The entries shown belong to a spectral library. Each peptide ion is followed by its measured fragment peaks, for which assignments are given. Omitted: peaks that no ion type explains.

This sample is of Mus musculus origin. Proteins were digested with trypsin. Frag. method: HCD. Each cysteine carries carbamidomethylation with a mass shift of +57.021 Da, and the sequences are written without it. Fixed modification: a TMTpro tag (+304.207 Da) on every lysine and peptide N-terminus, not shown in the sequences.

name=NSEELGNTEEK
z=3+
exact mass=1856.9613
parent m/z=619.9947
Peak | m/z | rel_int | ion
1 | 172.071 | 3 | int GN
2 | 198.087 | 4 | int NT-18
3 | 203.102 | 5 | int TE-28
4 | 213.087 | 8 | int TE-18
5 | 216.098 | 7 | int NT
6 | 231.097 | 7 | int TE
7 | 255.109 | 5 | int GNT-18
8 | 273.119 | 5 | int GNT
9 | 305.214 | 7 | intact tag
10 | 396.725 | 6 | y4-18^2
11 | 419.257 | 8 | b1
12 | 451.320 | 67 | y1
13 | 453.746 | 6 | y5-18^2
14 | 454.238 | 4 | y5-17^2
15 | 506.289 | 8 | b2
16 | 562.352 | 11 | y2-18
17 | 580.362 | 64 | y2
18 | 613.990 | 3 | precursor-18^3
19 | 635.332 | 26 | b3
20 | 691.394 | 8 | y3-18
21 | 709.405 | 39 | y3
22 | 736.379 | 8 | a4
23 | 746.364 | 5 | b4-18
24 | 764.374 | 100 | b4
25 | 792.444 | 3 | y4-18
26 | 810.452 | 16 | y4
27 | 877.458 | 38 | b5
28 | 906.484 | 11 | y5-18
29 | 924.495 | 4 | y5
30 | 934.480 | 36 | b6
31 | 963.505 | 5 | y6-18
32 | 964.490 | 9 | y6-17
33 | 981.517 | 6 | y6
34 | 1048.522 | 19 | b7
Match confidence: very strong

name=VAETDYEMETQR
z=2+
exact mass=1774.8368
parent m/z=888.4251
Peak | m/z | rel_int | ion
1 | 136.076 | 13 | imm Y
2 | 158.092 | 4 | y1-17
3 | 175.119 | 27 | y1
4 | 230.113 | 5 | int TQ
5 | 261.090 | 3 | int EM
6 | 286.151 | 6 | y2-17
7 | 293.113 | 4 | int YE
8 | 303.177 | 6 | y2
9 | 305.214 | 15 | intact tag
10 | 376.288 | 20 | a1
11 | 387.198 | 5 | y3-17
12 | 404.225 | 26 | y3
13 | 404.282 | 44 | b1
14 | 475.320 | 14 | b2
15 | 533.267 | 4 | y4
16 | 604.362 | 17 | b3
17 | 664.307 | 30 | y5
18 | 705.410 | 6 | b4
19 | 793.350 | 5 | y6
20 | 820.436 | 50 | b5
21 | 879.419 | 16 | precursor-18^2
22 | 939.385 | 3 | y7-17
23 | 955.503 | 3 | a6
24 | 956.413 | 100 | y7
25 | 983.500 | 11 | b6
26 | 1054.414 | 3 | y8-17
27 | 1071.440 | 9 | y8
28 | 1112.542 | 33 | b7
29 | 1172.487 | 28 | y9
30 | 1243.584 | 9 | b8
31 | 1283.522 | 3 | y10-18
32 | 1301.531 | 17 | y10
33 | 1372.563 | 67 | y11
34 | 1473.669 | 4 | b10
35 | 1601.717 | 6 | b11
Match confidence: very strong

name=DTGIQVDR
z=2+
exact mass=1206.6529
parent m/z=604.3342
Peak | m/z | rel_int | ion
1 | 157.109 | 2 | y1-18
2 | 158.093 | 8 | y1-17
3 | 175.119 | 100 | y1
4 | 242.150 | 2 | int IQ
5 | 273.120 | 11 | y2-17
6 | 290.146 | 3 | y2
7 | 305.214 | 2 | intact tag
8 | 343.162 | 2 | int QVD
9 | 372.188 | 5 | y3-17
10 | 389.215 | 3 | y3
11 | 420.242 | 27 | b1
12 | 500.246 | 3 | y4-17
13 | 517.274 | 3 | y4
14 | 521.290 | 4 | b2
15 | 578.312 | 20 | b3
16 | 595.329 | 10 | precursor-18^2
17 | 595.821 | 4 | precursor-17^2
18 | 663.402 | 6 | a4
19 | 687.379 | 6 | y6
20 | 691.396 | 25 | b4
21 | 770.414 | 2 | y7-18
22 | 771.399 | 2 | y7-17
23 | 788.426 | 93 | y7
24 | 791.461 | 2 | a5
25 | 819.455 | 26 | b5
26 | 918.523 | 9 | b6
27 | 1033.551 | 55 | b7
Match confidence: very strong